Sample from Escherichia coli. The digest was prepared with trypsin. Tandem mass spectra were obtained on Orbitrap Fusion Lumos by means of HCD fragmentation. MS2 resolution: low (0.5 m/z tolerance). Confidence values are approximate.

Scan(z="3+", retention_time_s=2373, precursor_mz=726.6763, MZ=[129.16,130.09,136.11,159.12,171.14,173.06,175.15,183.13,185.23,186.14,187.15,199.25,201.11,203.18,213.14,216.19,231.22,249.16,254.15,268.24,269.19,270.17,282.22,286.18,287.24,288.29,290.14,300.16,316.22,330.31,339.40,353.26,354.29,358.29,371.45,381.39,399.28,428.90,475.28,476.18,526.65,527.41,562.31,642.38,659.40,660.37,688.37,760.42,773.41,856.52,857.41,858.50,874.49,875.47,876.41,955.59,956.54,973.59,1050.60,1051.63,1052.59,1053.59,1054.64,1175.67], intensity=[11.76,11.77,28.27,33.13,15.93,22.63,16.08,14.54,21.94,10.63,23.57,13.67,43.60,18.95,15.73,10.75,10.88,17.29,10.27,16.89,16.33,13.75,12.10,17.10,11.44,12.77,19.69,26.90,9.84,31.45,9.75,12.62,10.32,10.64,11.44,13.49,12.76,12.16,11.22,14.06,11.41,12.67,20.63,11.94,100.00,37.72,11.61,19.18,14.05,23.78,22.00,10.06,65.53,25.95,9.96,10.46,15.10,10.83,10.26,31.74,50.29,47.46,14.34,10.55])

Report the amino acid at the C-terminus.
Arginine [R].

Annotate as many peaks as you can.
y1 (175.15) | y4 (475.28) | y5 (562.31) | y6 (659.40) | y6 2+ (330.31) | y7 (760.42) | y8 (874.49) | y9 (973.59) | b2 (201.11) | b3 (300.16) | b4 (399.28) | b6 (688.37) | y6-NH3 (642.38) | y9-NH3 (956.54) | b2-H2O (183.13) | a2 (173.06) | immonium W (159.12) | y6 M+1 (660.37) | y8 M+1 (875.47)

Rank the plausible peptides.
EAVVC(+57.02)EWTETVNTPSAQTR
Posterior probability: 99%
Lower-ranked matches: none

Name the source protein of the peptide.
Nitrite reductase subunit NirD (nirB, A0A0H3JIP9), residues 788 to 806.